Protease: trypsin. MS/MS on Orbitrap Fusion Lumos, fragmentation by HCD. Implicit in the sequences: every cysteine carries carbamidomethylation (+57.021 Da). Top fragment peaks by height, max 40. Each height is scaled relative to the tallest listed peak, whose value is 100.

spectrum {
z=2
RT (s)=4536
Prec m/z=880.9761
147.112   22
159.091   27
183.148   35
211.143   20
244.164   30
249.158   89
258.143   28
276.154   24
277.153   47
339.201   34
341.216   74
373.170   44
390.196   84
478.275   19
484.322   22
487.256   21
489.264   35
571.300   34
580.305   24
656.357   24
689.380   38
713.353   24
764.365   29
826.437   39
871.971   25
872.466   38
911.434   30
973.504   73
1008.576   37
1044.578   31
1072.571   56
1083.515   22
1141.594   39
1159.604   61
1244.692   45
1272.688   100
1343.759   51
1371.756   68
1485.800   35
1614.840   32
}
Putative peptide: ANRLEELFVSLVNEK [almost certain]
Molecular formula: C78H129N21O25 | Monoisotopic mass: 1759.9468 Da | Precursor error: -5.2 ppm | Backbone bonds with an ion: 9 of 14 | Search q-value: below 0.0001 | Observed mass: 1759.938 Da
Annotation: 147.112: y1, 258.143: y2-H2O, 276.154: y2, 373.170: y3-NH3, 390.196: y3, 487.256: b8++, 489.264: y4, 571.300: b10-H2O++, 580.305: b10++, 689.380: y6, 713.353: b6, 826.437: b7, 871.971: precursor-H2O++, 872.466: precursor-NH3++, 973.504: b8, 1044.578: a9, 1072.571: b9, 1141.594: b10-H2O, 1159.604: b10, 1244.692: a11, 1272.688: b11, 1343.759: a12, 1371.756: b12, 1485.800: b13, 1614.840: b14